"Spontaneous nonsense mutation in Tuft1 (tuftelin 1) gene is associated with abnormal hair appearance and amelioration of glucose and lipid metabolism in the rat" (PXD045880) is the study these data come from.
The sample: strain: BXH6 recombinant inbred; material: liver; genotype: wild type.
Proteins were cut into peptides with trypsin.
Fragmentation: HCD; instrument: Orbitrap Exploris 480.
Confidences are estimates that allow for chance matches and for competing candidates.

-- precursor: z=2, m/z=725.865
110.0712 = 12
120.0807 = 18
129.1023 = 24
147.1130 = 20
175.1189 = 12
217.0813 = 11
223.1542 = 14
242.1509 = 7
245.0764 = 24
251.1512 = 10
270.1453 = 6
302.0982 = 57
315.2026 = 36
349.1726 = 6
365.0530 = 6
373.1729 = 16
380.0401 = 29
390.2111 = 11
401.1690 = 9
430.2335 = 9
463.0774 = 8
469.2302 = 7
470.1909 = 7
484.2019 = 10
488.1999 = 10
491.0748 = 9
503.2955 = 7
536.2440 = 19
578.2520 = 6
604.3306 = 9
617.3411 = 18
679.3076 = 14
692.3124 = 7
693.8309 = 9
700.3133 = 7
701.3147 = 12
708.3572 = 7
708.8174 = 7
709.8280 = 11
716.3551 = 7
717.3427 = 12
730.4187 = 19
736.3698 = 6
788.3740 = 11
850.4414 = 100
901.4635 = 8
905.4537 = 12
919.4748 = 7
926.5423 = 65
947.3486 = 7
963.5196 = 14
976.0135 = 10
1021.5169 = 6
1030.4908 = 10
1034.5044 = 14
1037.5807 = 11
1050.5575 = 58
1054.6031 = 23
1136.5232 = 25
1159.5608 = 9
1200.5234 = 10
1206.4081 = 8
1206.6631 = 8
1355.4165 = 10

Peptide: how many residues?
14 amino acid residues.

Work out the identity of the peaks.
y_1 147.1130
y_3 315.2026
y_4 430.2335
y_8 850.4414
y_9 963.5196
y_10 1050.5575
b_2 245.0764
b_3 302.0982
b_4 401.1690
b_5 488.1999
b_11 1136.5232
y_1-H2O 129.1023
y_7-NH3 736.3698
b_5-H2O 470.1909
a_2 217.0813
a_4 373.1729
prec-NH3++ 717.3427
internal PSHVD 536.2440
immonium H 110.0712

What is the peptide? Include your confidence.
  DEGVSLPSHVDPAK, probability 99%

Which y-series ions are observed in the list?
y1, y3, y4, y8, y9 and y10.

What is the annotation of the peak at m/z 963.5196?
For m/z 963.5196, the assignment is y_9: the last 9 residues (LPSHVDPAK), charge 1+.

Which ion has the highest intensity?
mz=850.4414; ion=y_8; description=the last 8 residues (PSHVDPAK), charge 1+